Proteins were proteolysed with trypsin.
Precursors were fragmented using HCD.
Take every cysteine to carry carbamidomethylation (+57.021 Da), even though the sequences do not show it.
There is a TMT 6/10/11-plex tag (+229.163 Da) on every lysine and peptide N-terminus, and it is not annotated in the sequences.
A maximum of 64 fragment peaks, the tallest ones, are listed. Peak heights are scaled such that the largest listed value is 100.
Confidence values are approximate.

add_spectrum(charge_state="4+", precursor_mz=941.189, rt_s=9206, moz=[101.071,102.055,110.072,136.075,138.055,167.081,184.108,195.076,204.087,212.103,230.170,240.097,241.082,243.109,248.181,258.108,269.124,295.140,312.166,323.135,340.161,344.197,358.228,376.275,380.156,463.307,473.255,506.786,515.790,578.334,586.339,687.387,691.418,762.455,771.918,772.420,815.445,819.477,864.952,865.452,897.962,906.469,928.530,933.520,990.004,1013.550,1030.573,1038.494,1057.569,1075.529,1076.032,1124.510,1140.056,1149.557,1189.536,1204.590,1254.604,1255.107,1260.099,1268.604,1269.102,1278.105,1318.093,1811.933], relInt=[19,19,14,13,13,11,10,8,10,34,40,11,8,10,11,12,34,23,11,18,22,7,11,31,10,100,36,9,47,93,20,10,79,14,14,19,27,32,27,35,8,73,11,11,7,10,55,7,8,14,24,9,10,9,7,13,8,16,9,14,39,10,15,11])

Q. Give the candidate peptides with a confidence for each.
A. QDITQLEESIRADT[+79.9663]PS[+79.9663]GDEQEPNGALDSK
Probability: 98%
Runners-up: none in contention

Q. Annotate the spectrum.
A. 463.307 is y2, 578.334 is y3, 691.418 is y4, 906.469 is b14-H3PO4^2, 1030.573 is y8, 515.790 is y8^2, 230.170 is whole tag, 473.255 is b2, 865.452 is b13^2+i, 269.124 is internal PNG, 212.103 is internal PN, 819.477 is y6, 376.275 is y1, 815.445 is b5, 864.952 is b13^2, 340.161 is internal PNGA, 586.339 is b3, 102.055 is imm. E, 772.420 is b11^2+i, 101.071 is imm. Q, 762.455 is y5, 771.918 is b11^2, 258.108 is internal EQ, 1811.933 is b14-H3PO4, 240.097 is internal EQ-H2O, 358.228 is b1, 928.530 is b6, 933.520 is y7, 687.387 is b4, 184.108 is internal PN-CO, 243.109 is internal NGA, 1013.550 is y8-NH3, 506.786 is y8-H2O^2, 1124.510 is b18-H3PO4^2, 1057.569 is b7, 1038.494 is b16-H3PO4^2

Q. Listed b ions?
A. b1, b2, b3, b4, b5, b6, b7, b11 and b13.

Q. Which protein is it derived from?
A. SRSF protein kinase 1 (Srpk1, O70551), residues 435 to 463.